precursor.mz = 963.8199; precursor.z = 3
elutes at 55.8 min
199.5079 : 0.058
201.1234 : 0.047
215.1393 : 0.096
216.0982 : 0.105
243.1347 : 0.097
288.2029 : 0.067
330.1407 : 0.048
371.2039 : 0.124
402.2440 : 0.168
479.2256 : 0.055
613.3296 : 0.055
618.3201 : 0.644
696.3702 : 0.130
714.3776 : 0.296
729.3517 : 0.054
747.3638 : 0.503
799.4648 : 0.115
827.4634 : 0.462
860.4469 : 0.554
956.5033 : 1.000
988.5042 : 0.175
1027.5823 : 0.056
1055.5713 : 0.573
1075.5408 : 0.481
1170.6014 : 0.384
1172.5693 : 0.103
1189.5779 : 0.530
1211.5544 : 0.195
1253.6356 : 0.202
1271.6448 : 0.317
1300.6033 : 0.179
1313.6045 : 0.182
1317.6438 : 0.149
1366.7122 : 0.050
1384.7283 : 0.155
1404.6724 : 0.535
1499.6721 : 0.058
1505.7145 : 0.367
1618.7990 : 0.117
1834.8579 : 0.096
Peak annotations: y(2)+ +LR at 288.20, y(3)+ +N at 402.24, y(5)+ +SE at 618.32, y(6)+ +E at 747.36, y(7)+ +L at 860.45, y(8)+ +Q at 988.50, y(9)+ +S at 1075.54, y(10)+ +N at 1189.58, y(11)+ +Q at 1317.64, y(12)+ +S at 1404.67, y(13)+ +T at 1505.71, y(14)+ +L at 1618.80, b(3)+ +RVD at 371.20, b(5)+ +EL at 613.33, b(6)+ +T at 714.38, b(7)+ +I at 827.46, b(8)+ +E at 956.50, b(9)+ +V at 1055.57, b(10)+ +N(+0.98) at 1170.60, b(11)+ +T at 1271.64, b(12)+ +L at 1384.73, y(6)-H2O+ at 729.35, y(11)-NH3+ at 1300.60, b(6)-H2O+ at 696.37, b(11)-H2O+ at 1253.64, b(12)-H2O+ at 1366.71, a(7)+ at 799.46, a(9)+ at 1027.58, LT internal at 215.14, SQ internal at 216.10, EL internal at 243.13, SQN internal at 330.14
Candidate: RVDELTIEVN(+0.98)TLTSQNSQLESENLR, 99%
Modifications: deamidation on N10 | Theoretical neutral mass: 2888.4363 Da | Mass error: +0.5 ppm | Share of listed intensity explained: 92% | Bond coverage: 19 of 24 | Stretches of unproven order: R1-D3, E4-L5, S21-E22, L24-R25

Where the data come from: The origin of the sample is Schistosoma mansoni. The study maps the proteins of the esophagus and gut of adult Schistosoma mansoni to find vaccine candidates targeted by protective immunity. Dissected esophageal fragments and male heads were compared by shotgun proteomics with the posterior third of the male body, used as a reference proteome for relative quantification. The sample: material: esophageal fragment; time: adult, 45 days after mouse infection. Digestion protease: trypsin.